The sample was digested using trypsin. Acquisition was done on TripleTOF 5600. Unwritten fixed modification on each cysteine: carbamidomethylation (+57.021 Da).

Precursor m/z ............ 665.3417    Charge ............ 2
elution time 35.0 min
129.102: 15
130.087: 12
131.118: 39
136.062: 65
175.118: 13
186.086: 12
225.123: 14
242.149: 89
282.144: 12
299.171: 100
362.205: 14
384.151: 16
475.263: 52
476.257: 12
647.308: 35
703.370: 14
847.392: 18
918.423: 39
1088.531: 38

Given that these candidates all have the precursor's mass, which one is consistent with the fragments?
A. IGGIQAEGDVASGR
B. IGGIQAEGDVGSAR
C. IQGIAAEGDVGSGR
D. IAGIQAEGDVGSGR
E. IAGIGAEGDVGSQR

Best fit: C
Compare the matched b and y ions: 1 for A, 1 for B, 8 for C, 6 for D and 5 for E.

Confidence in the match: 99%
Fragment annotation:
175.118  y1
475.263  y5
647.308  y7
847.392  y9
918.423  y10
1088.531  y12
242.149  b2
299.171  b3
225.123  b2-NH3
282.144  b3-NH3
186.086  internal QG